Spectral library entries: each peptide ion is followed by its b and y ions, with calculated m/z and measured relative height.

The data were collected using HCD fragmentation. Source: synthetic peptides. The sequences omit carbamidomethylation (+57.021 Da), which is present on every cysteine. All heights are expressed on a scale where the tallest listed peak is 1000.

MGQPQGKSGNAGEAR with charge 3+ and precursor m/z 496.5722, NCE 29
175.119 = 10 [y1]
189.069 = 33 [b2]
246.156 = 20 [y2]
252.132 = 4 [y5++]
309.154 = 1 [y6++]
317.128 = 110 [b3]
375.199 = 8 [y3]
381.180 = 1 [y8++]
414.181 = 1 [b4]
432.220 = 56 [y4]
445.228 = 8 [y9++]
473.739 = 65 [y10++]
503.257 = 32 [y5]
537.768 = 48 [y11++]
542.239 = 3 [b5]
586.294 = 1000 [y12++]
599.261 = 2 [b6]
617.300 = 8 [y6]
650.324 = 4 [y13++]
674.322 = 24 [y7]
678.834 = 137 [y14++]
761.354 = 66 [y8]
871.409 = 2 [b9]
889.449 = 7 [y9]
946.470 = 65 [y10]
1074.529 = 6 [y11]
1171.581 = 6 [y12]

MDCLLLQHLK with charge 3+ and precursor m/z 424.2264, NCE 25
147.113 = 119 [y1]
199.132 = 13 [y3++]
247.075 = 164 [b2]
260.197 = 118 [y2]
263.161 = 18 [y4++]
319.703 = 106 [y5++]
376.245 = 89 [y6++]
397.256 = 228 [y3]
407.105 = 198 [b3]
432.787 = 104 [y7++]
506.241 = 13 [b8++]
512.802 = 412 [y8++]
520.189 = 147 [b4]
525.314 = 322 [y4]
570.316 = 1000 [y9++]
633.273 = 71 [b5]
638.398 = 518 [y5]
746.358 = 8 [b6]
751.482 = 324 [y6]
864.567 = 135 [y7]
874.416 = 2 [b7]

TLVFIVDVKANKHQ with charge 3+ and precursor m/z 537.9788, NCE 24
147.076 = 18 [y1]
215.139 = 462 [b2]
284.135 = 34 [y2]
299.159 = 1 [y5++]
314.207 = 97 [b3]
363.206 = 4 [y6++]
412.230 = 3 [y3]
412.741 = 51 [y7++]
461.276 = 14 [b4]
470.254 = 17 [y8++]
519.788 = 78 [y9++]
526.273 = 5 [y4]
576.330 = 143 [y10++]
597.310 = 14 [y5]
649.864 = 530 [y11++]
699.399 = 1000 [y12++]
725.405 = 10 [y6]
733.430 = 2 [b13++]
755.941 = 23 [y13++]
788.455 = 2 [b7]
824.474 = 8 [y7]
939.501 = 8 [y8]
1015.619 = 4 [b9]
1038.569 = 7 [y9]
1151.653 = 2 [y10]

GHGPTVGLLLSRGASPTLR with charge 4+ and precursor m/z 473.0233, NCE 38
175.119 = 245 [y1]
195.088 = 143 [b2]
243.655 = 34 [y4++]
252.109 = 81 [b3]
287.171 = 5 [y5++]
288.203 = 31 [y2]
360.195 = 4 [b8++]
389.251 = 40 [y3]
429.251 = 37 [y8++]
450.210 = 89 [b5]
472.767 = 494 [y9++]
486.303 = 114 [y4]
514.310 = 8 [y15+++]
529.309 = 1000 [y10++]
549.278 = 66 [b6]
572.325 = 37 [b18+++]
573.336 = 63 [y5]
585.851 = 820 [y11++]
606.299 = 250 [b7]
623.357 = 5 [b13++]
642.393 = 100 [y12++]
644.373 = 31 [y6]
670.904 = 396 [y13++]
701.394 = 242 [y7]
702.391 = 68 [b15++]
719.383 = 148 [b8]
832.468 = 29 [b9]

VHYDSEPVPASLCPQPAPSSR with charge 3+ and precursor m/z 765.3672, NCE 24
175.119 = 24 [y1]
223.622 = 9 [y4++]
237.135 = 36 [b2]
262.151 = 9 [y2]
307.666 = 86 [y6++]
349.183 = 13 [y3]
371.696 = 8 [y7++]
400.198 = 19 [b3]
414.680 = 65 [b7++]
420.222 = 369 [y8++]
446.236 = 158 [y4]
464.214 = 16 [b8++]
500.237 = 207 [y9++]
512.740 = 46 [b9++]
515.225 = 21 [b4]
517.273 = 23 [y5]
548.259 = 44 [b10++]
556.779 = 9 [y10++]
591.775 = 70 [b11++]
600.296 = 19 [y11++]
602.257 = 23 [b5]
614.326 = 562 [y6]
648.317 = 27 [b12++]
684.340 = 458 [y13++]
728.332 = 71 [b13++]
731.299 = 236 [b6]
742.384 = 37 [y7]
782.401 = 19 [y15++]
828.352 = 38 [b7]
839.437 = 1000 [y8]
840.888 = 25 [b15++]
924.933 = 14 [b17++]
927.421 = 671 [b8]
999.468 = 225 [y9]
1095.510 = 65 [b10]
1112.552 = 32 [y10]
1182.543 = 56 [b11]
1199.584 = 40 [y11]
1295.627 = 98 [b12]
1367.674 = 65 [y13]
1455.657 = 119 [b13]
1680.769 = 10 [b15]

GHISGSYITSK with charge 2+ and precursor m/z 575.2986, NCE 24
147.113 = 28 [y1]
195.088 = 1000 [b2]
234.145 = 66 [y2]
308.172 = 542 [b3]
335.193 = 103 [y3]
395.204 = 119 [b4]
408.206 = 5 [b8++]
448.277 = 20 [y4]
452.225 = 20 [b5]
458.730 = 9 [b9++]
478.258 = 2 [y9++]
539.257 = 14 [b6]
546.788 = 100 [y10++]
611.340 = 17 [y5]
698.372 = 24 [y6]
702.321 = 29 [b7]
755.393 = 146 [y7]
815.405 = 51 [b8]
842.425 = 689 [y8]
916.452 = 31 [b9]
955.509 = 578 [y9]
1003.484 = 14 [b10]

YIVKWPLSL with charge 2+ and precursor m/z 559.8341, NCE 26
132.102 = 146 [y1]
219.134 = 526 [y2]
277.155 = 517 [b2]
332.218 = 13 [y3]
376.223 = 73 [b3]
394.229 = 114 [b6++]
421.760 = 11 [y7++]
429.271 = 244 [y4]
450.771 = 18 [b7++]
478.302 = 16 [y8++]
494.287 = 61 [b8++]
504.318 = 45 [b4]
615.350 = 163 [y5]
690.397 = 125 [b5]
743.445 = 210 [y6]
787.450 = 43 [b6]
842.513 = 1000 [y7]
900.534 = 300 [b7]
955.598 = 67 [y8]
987.566 = 95 [b8]

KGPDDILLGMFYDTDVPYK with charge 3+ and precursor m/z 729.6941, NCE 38
147.113 = 180 [y1]
186.124 = 19 [b2]
310.176 = 180 [y2]
398.203 = 25 [b4]
407.229 = 1000 [y3]
506.297 = 157 [y4]
513.230 = 62 [b5]
621.324 = 28 [y5]
626.314 = 188 [b6]
722.372 = 96 [y6]
739.398 = 302 [b7]
837.399 = 164 [y7]
852.483 = 58 [b8]
909.504 = 296 [b9]
1000.462 = 111 [y8]
1040.544 = 181 [b10]
1147.531 = 47 [y9]
1187.613 = 47 [b11]

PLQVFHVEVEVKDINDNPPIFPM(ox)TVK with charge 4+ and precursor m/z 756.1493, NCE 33
147.113 = 1000 [y1]
211.144 = 916 [b2]
246.181 = 263 [y2]
339.203 = 549 [b3]
361.703 = 269 [b6++]
438.271 = 203 [b4]
474.765 = 272 [y8++]
475.758 = 232 [b8++]
494.264 = 94 [y4]
523.291 = 873 [y9++]
525.293 = 127 [b9++]
583.317 = 79 [b15+++]
585.340 = 226 [b5]
589.814 = 207 [b10++]
591.317 = 875 [y5]
621.660 = 279 [b16+++]
639.348 = 180 [b11++]
722.398 = 273 [b6]
738.385 = 667 [y6]
760.909 = 329 [b13++]
817.451 = 199 [b14++]
821.467 = 224 [b7]
843.444 = 93 [b22+++]
851.470 = 258 [y7]
874.473 = 88 [b15++]
948.522 = 833 [y8]
950.509 = 371 [b8]
975.512 = 80 [y25+++]
989.007 = 174 [b17++]
1045.575 = 416 [y9]
1049.578 = 268 [b9]
1086.060 = 102 [b19++]
1178.620 = 247 [b10]
1277.689 = 133 [b11]